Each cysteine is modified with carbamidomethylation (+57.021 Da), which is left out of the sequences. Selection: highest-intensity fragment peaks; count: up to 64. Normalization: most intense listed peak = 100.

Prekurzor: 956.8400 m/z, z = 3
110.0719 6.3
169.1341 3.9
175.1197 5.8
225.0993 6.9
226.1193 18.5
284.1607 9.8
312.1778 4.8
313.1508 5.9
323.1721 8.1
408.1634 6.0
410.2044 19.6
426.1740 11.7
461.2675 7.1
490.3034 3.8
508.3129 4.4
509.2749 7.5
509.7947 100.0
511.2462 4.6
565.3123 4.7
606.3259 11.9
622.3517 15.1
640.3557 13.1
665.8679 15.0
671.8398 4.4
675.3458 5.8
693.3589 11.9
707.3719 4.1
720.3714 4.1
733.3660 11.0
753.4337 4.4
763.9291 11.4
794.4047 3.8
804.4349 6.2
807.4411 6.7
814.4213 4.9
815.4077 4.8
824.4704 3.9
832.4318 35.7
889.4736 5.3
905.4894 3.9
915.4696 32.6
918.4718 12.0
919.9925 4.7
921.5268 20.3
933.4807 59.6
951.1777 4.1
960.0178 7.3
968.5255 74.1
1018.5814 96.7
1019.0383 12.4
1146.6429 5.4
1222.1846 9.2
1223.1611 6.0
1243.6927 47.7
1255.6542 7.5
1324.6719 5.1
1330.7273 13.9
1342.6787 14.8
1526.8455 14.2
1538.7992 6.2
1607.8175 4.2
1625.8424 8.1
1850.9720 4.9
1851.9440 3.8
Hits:
  HSNSPPLVTPPQSPVSPQPPAITQVHR	90%
Molecular formula: C127H202N38O38 | Calculated monoisotopic mass: 2867.5042 Da | Matched intensity: 92% | Bonds covered: 19 of 26 | Source protein: Smoothelin-like protein 2 (SMTNL2, Q2TAL5) | Position in protein: 266-292 | Residues whose order the peaks leave open: H1-S2, N3-S4, P5-L7, P11-Q12, T23-V25
Marked peaks: {"509.7947": "y9^2+", "1018.5814": "y9", "968.5255": "y18^2+", "933.4807": "b9", "1243.6927": "y11", "832.4318": "b8", "915.4696": "b9-H2O", "921.5268": "y8", "410.2044": "PPQS internal", "226.1193": "PQ internal", "622.3517": "y11^2+", "665.8679": "y12^2+", "1342.6787": "b13", "1526.8455": "y14", "1330.7273": "y12", "640.3557": "y5", "1019.0383": "y19^2+", "606.3259": "PPQSPV internal", "426.1740": "b4", "763.9291": "y14^2+", "733.3660": "b7", "284.1607": "SPV internal", "1222.1846": "y23^2+", "1625.8424": "b16", "323.1721": "PPQ internal", "1255.6542": "b12", "509.2749": "PQSPV internal", "960.0178": "y18-NH3^2+", "461.2675": "y8^2+", "225.0993": "b2", "807.4411": "y15^2+", "110.0719": "immonium H", "804.4349": "a8", "1538.7992": "b15", "408.1634": "b4-H2O", "313.1508": "PQS internal", "175.1197": "y1", "1146.6429": "y10", "1324.6719": "b13-H2O", "814.4213": "b8-H2O", "312.1778": "y2", "815.4077": "b8-NH3", "565.3123": "y10-NH3^2+", "919.9925": "y17^2+", "508.3129": "PPLVT internal", "753.4337": "y6", "671.8398": "b13^2+", "1607.8175": "b16-H2O", "951.1777": "precursor-NH3^3+", "720.3714": "b14^2+", "824.4704": "y7", "905.4894": "a9"}

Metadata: The sample was taken from Homo sapiens. The protease used was trypsin. Fragmentation technique: HCD.